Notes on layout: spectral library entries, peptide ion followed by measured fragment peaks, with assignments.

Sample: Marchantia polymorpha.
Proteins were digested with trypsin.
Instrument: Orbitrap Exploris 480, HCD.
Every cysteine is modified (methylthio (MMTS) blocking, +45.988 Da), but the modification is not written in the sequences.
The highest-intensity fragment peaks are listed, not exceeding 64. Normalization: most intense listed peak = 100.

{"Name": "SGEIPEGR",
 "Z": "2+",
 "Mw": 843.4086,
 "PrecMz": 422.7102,
 "peaks": {"129.066": 3, "129.102": 25, "130.050": 6, "130.086": 2, "136.075": 20, "141.066": 3, "143.118": 2, "145.060": [34, "b2"], "145.097": 6, "147.112": 6, "158.092": [6, "y1-NH3"], "159.076": [3, "internal GE-CO"], "170.044": 3, "173.091": 3, "173.128": 4, "175.119": [19, "y1"], "181.133": 2, "187.071": [11, "internal GE"], "187.144": 21, "195.076": 2, "197.128": 6, "215.139": [10, "internal EI-CO"], "225.105": 3, "227.102": [5, "internal PE"], "229.621": [10, "y4²⁺"], "232.140": [22, "y2"], "233.128": 10, "240.097": 2, "241.081": 3, "243.133": [2, "internal EI"], "244.165": 6, "246.108": [6, "a3"], "246.636": 4, "256.092": [2, "b3-H2O"], "260.143": 3, "261.123": 4, "272.129": 2, "274.103": [54, "b3"], "304.161": 11, "315.202": 10, "318.144": 7, "340.168": 3, "357.195": 3, "359.192": 2, "361.181": [3, "y3"], "378.725": 2, "415.193": 2, "433.204": 10, "440.224": [5, "y4-H2O"], "441.207": [5, "y4-NH3"], "447.185": 3, "458.235": [100, "y4"], "501.281": 3, "530.293": 3, "544.234": 10, "561.261": 10, "571.318": [16, "y5"], "629.362": 9, "655.268": 2, "672.294": 3, "700.361": [5, "y6"], "712.288": 3, "747.328": 4, "757.384": [3, "y7"]}}
ID confidence: high